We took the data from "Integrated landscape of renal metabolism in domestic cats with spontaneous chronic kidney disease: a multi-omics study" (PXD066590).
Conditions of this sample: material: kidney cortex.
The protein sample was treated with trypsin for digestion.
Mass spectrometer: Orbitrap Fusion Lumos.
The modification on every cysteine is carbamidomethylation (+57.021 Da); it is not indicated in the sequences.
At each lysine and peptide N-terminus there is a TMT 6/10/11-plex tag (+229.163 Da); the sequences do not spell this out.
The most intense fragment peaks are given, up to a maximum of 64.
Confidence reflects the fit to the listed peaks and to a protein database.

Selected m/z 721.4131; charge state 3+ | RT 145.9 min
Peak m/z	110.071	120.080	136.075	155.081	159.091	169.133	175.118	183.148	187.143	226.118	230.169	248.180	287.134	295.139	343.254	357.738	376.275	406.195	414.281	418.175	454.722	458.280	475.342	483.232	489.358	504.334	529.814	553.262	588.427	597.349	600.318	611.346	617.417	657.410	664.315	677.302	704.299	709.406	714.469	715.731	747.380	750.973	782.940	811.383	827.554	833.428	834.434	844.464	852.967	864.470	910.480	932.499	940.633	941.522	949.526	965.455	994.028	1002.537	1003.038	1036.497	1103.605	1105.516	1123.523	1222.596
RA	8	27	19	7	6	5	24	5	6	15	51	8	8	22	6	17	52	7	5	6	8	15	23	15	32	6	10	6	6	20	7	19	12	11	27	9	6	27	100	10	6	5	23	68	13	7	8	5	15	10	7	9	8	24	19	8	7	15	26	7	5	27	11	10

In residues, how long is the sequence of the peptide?
16 residues.

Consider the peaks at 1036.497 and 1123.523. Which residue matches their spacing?
Subtraction gives 87.026, which matches the residue mass of serine (S) (87.032).

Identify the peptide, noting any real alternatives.
TAM(+15.99)DFPGASVILPQLK (99%)

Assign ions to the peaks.
120.08 is immonium F, 155.08 is int. PG, 226.12 is int. PQ, 230.17 is intact tag, 357.74 is y4^2, 376.28 is y1, 414.28 is y5^2, 489.36 is y2, 600.32 is b4-CH4SO, 611.35 is y15^3, 617.42 is y3, 664.32 is b4, 714.47 is y4, 715.73 is parent-NH3^3, 811.38 is b5, 827.55 is y5, 940.63 is y6, 965.46 is b7, 1036.50 is b8, 1105.52 is b9-H2O, 1123.52 is b9, 1222.60 is b10